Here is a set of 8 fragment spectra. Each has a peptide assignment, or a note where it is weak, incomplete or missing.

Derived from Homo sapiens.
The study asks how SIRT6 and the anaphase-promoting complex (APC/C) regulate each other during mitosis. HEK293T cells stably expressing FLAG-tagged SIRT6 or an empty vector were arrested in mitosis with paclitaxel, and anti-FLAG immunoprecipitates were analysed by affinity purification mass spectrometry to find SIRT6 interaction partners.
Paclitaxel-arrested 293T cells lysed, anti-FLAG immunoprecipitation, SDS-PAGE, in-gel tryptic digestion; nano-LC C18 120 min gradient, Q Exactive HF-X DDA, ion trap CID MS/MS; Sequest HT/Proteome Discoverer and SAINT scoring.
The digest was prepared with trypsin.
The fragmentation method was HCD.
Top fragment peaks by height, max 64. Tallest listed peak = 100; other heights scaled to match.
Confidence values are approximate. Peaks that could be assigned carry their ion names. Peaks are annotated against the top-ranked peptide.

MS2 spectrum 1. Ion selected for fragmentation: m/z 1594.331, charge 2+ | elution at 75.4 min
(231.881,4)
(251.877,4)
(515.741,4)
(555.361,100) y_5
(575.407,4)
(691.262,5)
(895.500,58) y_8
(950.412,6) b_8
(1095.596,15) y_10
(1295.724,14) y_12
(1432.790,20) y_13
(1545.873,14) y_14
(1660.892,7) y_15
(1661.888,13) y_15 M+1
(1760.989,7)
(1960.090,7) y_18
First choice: LQDEYDSVLYSIVDLHSITVPQDPAVLR at M+2, probability 0.90
Theoretical neutral mass: 3184.6292 Da

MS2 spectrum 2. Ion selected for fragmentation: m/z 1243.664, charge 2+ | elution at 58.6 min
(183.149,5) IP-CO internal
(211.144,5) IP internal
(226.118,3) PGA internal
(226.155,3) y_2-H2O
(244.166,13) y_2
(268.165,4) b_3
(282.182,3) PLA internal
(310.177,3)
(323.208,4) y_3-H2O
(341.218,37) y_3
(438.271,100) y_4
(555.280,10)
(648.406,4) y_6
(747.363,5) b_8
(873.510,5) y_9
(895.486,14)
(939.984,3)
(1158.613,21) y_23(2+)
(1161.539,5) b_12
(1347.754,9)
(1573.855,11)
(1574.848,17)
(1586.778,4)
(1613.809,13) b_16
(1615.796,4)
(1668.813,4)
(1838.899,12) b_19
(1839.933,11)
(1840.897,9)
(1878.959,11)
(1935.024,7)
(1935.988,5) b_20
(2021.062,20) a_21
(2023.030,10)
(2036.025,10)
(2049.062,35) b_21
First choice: GIPLATGDTSPEPELLPGAPLPPPK plus a sodium ion in place of a proton (+21.982 Da), site not determined, probability 0.40

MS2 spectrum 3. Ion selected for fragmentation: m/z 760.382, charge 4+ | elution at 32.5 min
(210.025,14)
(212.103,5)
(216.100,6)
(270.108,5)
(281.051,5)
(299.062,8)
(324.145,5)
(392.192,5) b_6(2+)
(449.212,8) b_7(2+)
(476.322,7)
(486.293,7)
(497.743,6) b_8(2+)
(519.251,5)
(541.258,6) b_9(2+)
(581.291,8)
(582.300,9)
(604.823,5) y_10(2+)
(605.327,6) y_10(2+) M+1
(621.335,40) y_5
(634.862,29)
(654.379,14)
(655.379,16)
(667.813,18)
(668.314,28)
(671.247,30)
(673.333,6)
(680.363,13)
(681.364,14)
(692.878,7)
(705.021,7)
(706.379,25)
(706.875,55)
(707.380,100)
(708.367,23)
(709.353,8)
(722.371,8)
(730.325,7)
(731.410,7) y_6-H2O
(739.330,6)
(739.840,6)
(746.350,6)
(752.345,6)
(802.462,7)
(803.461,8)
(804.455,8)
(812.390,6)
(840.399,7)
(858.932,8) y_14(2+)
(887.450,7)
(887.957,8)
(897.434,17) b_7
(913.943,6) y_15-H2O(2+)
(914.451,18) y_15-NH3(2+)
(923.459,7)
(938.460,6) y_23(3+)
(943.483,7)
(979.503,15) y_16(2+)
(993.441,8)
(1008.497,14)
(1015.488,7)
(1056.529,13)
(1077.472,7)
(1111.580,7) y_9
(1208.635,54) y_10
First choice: KPFH[Carbamidomethyl]TDNPSIQGQWHPFTNKPTTFR, probability 0.15; else K[Carbamidomethyl]PFHTDNPSIQGQWHPFTNKPTTFR, probability 0.10; else [Carbamidomethyl]-KPFHTDNPSIQGQWHPFTNKPTTFR, probability 0.05; else KPFHTD[Carbamidomethyl]NPSIQGQWHPFTNKPTTFR, probability 0.05

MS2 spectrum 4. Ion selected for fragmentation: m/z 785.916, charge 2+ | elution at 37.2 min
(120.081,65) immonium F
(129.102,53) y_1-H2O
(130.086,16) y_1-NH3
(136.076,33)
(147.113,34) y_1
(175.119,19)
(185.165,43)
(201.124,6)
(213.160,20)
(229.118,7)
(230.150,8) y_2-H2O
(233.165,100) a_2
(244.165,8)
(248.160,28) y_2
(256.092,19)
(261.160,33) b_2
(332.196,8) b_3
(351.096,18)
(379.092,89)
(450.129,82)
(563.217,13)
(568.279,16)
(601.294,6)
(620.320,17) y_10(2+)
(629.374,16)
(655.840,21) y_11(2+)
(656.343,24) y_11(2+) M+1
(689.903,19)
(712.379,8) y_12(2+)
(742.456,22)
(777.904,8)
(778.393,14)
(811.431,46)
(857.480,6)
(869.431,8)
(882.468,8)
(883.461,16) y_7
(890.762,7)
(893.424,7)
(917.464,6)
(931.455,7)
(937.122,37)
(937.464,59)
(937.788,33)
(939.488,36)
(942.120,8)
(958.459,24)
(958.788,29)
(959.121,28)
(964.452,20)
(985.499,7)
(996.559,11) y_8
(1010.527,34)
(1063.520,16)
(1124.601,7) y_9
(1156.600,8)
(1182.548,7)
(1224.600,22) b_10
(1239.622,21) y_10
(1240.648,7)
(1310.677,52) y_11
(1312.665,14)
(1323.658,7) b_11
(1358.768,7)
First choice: FIADQLDH[Carbamidomethyl]LNVTK, probability 0.55; else FIADQLD[Carbamidomethyl]HLNVTK, probability 0.20

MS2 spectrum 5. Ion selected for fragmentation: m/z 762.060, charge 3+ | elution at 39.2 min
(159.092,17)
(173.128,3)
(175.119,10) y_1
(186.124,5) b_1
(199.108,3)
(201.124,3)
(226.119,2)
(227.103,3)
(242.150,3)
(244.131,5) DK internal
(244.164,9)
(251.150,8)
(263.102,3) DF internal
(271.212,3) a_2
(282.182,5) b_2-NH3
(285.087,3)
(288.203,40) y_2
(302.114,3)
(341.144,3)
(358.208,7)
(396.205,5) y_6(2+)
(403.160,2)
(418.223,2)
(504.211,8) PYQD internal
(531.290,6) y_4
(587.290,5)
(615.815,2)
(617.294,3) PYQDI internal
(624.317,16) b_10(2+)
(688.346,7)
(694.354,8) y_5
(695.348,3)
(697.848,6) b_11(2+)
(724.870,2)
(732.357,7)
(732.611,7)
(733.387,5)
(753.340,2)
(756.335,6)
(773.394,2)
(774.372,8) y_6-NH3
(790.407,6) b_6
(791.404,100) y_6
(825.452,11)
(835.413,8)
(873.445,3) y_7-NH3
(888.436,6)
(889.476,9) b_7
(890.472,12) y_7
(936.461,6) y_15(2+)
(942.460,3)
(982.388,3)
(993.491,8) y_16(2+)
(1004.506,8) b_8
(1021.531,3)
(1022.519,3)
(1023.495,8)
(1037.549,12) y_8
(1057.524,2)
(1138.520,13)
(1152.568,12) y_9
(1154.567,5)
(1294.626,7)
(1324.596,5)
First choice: [Carbamidomethyl]-KINETFVDKDFVPYQDIR, probability 0.70; else K[Carbamidomethyl]INETFVDKDFVPYQDIR, probability 0.20

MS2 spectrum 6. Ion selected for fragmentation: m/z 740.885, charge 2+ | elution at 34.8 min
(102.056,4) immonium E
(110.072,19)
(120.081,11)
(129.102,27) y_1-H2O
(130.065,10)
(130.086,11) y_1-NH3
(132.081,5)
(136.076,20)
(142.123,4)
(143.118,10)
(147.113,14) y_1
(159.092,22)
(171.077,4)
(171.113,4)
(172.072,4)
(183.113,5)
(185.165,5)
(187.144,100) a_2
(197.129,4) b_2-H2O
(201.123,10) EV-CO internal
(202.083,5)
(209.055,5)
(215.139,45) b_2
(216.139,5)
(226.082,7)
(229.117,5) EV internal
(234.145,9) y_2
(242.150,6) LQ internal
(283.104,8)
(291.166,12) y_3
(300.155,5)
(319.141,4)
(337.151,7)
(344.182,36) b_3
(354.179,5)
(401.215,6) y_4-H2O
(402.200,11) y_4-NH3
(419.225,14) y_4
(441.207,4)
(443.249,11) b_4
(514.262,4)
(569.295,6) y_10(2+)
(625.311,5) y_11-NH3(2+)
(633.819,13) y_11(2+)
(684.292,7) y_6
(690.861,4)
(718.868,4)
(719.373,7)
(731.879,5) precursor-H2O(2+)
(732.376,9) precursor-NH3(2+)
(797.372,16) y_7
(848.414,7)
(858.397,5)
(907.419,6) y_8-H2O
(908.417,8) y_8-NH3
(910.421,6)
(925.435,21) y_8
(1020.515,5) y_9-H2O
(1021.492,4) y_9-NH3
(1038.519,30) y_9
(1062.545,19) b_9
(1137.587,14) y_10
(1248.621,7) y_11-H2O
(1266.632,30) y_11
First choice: TIEVLQLQDQGSK with a sodium ion in place of a proton (+21.982 Da) (unlocalised), probability 0.90

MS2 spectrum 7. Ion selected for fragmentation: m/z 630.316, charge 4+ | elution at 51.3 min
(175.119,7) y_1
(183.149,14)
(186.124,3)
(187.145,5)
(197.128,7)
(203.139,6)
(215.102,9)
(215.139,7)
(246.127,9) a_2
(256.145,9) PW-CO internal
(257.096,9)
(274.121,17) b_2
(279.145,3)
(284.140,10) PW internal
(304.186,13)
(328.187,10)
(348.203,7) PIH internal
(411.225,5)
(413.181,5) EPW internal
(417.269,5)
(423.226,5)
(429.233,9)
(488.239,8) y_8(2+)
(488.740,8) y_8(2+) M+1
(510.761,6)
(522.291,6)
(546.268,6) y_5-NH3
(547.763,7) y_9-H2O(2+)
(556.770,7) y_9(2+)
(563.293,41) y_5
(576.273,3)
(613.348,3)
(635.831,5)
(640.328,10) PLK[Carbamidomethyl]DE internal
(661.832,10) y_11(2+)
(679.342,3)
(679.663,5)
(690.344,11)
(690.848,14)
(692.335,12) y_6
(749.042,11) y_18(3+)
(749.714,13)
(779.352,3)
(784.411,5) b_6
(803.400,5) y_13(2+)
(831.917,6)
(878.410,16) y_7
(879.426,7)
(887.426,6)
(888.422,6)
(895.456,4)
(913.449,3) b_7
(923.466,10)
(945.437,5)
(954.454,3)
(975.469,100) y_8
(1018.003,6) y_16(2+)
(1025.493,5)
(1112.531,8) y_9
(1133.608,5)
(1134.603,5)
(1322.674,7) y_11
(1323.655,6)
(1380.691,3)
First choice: LC[Carbamidomethyl]PLK[Carbamidomethyl]DEPWPIHPWEPGSFR, probability 0.45; else LC[Carbamidomethyl]PLKD[Carbamidomethyl]EPWPIHPWEPGSFR, probability 0.20; else LC[Carbamidomethyl]PLKDE[Carbamidomethyl]PWPIHPWEPGSFR, probability 0.05

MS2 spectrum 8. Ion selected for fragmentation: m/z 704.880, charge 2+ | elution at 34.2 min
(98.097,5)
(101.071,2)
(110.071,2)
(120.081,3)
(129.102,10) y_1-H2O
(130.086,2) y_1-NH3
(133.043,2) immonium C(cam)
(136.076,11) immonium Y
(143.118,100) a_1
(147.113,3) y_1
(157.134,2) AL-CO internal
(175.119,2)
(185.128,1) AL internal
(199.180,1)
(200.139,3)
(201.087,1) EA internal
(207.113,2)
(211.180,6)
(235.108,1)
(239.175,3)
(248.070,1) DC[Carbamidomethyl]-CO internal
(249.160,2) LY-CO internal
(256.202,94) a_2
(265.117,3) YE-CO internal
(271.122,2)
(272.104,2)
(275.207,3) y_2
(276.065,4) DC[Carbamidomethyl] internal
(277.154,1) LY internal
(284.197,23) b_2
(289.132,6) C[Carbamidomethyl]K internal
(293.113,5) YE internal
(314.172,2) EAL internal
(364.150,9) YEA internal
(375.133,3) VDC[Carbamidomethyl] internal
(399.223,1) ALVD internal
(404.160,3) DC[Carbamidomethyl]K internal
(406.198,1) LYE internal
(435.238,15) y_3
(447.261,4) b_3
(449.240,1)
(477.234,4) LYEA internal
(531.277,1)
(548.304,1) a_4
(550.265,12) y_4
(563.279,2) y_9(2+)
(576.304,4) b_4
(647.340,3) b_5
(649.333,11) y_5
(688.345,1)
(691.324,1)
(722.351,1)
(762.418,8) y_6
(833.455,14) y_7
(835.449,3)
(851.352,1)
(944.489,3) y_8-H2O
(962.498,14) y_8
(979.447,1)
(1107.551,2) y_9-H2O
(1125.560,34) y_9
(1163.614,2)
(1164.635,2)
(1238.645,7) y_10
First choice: [Carbamidomethyl]-LLYEALVDC[Carbamidomethyl]KK, probability 0.85
Theoretical neutral mass: 1407.7432 Da